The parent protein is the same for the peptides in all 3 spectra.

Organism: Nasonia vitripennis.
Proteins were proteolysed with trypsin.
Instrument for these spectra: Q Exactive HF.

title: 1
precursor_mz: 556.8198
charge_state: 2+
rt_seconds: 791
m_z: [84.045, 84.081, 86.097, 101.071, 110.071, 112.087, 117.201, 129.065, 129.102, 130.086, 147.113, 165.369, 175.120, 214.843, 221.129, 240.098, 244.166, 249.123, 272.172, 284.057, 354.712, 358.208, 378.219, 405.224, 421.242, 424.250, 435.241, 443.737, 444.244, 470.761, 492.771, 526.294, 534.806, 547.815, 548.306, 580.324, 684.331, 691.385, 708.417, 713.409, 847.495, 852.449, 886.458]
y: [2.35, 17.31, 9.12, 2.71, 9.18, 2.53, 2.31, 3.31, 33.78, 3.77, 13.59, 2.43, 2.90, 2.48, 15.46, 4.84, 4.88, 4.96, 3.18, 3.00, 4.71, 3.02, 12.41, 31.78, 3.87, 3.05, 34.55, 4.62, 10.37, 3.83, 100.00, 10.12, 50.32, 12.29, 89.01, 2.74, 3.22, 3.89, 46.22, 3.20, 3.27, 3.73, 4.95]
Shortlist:
1. TFRPPRNPK, 0.99
Peak identities:
ion	m/z
Imm-K-NH3	84.081
Imm-R-NH3	112.087
y1-H2O	129.102
y1-NH3	130.086
y1	147.113
a2	221.129
y2	244.166
b2	249.123
y6++	354.712
y3	358.208
b6++	378.219
b3	405.224
y7-NH3++	424.250
b7++	435.241
parent-H2O++	547.815
parent-NH3++	548.306
y6-NH3	691.385
y6	708.417
y7-NH3	847.495
b7-NH3	852.449

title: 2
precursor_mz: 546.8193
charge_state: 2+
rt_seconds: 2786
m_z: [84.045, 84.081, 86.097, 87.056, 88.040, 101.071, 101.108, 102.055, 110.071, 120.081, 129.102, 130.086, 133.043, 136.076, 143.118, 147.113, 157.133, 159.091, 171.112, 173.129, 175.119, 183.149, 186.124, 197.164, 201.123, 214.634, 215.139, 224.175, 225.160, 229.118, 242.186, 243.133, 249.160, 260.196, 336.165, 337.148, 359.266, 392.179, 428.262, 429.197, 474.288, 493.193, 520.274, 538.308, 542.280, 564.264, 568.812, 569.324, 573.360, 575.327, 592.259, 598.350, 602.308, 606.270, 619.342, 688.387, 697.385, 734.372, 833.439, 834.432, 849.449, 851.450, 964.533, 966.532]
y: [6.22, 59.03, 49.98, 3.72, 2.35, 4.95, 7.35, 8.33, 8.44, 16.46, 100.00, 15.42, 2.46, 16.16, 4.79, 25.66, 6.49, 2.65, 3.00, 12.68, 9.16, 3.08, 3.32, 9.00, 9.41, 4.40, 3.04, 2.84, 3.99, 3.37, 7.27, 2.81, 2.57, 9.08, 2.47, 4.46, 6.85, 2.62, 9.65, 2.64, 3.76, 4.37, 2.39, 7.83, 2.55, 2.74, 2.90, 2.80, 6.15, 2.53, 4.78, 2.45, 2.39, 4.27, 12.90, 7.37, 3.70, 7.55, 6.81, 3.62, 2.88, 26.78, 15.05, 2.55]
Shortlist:
1. KLYDVDVLK, 0.99
Peak identities:
ion	m/z
Imm-K-NH3	84.081
Imm-L/I	86.097
Imm-D	88.040
a1	101.108
y1-H2O	129.102
y1-NH3	130.086
Imm-Y	136.076
y1	147.113
b2-H2O	224.175
b2-NH3	225.160
b2	242.186
y2	260.196
y3	359.266
internal-LYD	392.179
internal-DVDV	429.197
y4	474.288
internal-YDVD	493.193
b4	520.274
parent-NH3++	538.308
y5	573.360
b5	619.342
y6	688.387
b6	734.372
b7	833.439
y7	851.450
y8	964.533

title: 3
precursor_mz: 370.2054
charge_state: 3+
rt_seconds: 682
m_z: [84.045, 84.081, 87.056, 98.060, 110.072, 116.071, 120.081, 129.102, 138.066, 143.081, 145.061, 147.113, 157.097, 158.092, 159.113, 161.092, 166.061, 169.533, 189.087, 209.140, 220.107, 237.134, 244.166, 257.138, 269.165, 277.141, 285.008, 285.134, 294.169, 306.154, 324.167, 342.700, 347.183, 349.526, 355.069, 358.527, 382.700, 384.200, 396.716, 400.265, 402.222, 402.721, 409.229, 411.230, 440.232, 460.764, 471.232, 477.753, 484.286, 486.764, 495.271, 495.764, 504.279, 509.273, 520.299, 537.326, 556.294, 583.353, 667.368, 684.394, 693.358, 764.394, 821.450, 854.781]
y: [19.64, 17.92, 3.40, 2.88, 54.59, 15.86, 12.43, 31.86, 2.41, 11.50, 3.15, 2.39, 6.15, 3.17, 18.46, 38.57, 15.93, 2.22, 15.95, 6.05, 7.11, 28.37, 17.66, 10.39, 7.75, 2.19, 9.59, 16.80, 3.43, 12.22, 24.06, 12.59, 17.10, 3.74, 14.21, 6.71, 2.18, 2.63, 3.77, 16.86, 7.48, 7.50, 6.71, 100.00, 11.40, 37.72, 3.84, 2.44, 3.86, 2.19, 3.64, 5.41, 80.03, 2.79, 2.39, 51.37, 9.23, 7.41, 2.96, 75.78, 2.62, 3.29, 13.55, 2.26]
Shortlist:
1. TSVHFHRPK, 0.99
Peak identities:
ion	m/z
Imm-K-NH3	84.081
Imm-H	110.072
Imm-F	120.081
y1-H2O	129.102
y1	147.113
a2	161.092
b2	189.087
internal-VH-CO	209.140
internal-VH	237.134
y2	244.166
internal-HF-CO	257.138
y4++	269.165
internal-HF	285.134
internal-HR	294.169
internal-SVH-H2O	306.154
internal-SVH	324.167
y5++	342.700
internal-VHF	384.200
y3	400.265
y6++	411.230
y7++	460.764
internal-SVHF	471.232
y8-H2O++	495.271
y8-NH3++	495.764
y8++	504.279
y4-NH3	520.299
y4	537.326
y5-NH3	667.368
y5	684.394
y6	821.450

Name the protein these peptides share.
Large ribosomal subunit protein uL23 N-terminal domain-containing protein (100119686, A0A7M7M2D1).

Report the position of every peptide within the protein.
TSVHFHRPK (133-141), TFRPPRNPK (142-150), KLYDVDVLK (206-214).

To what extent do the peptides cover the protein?
27 of 247 residues covered (11%).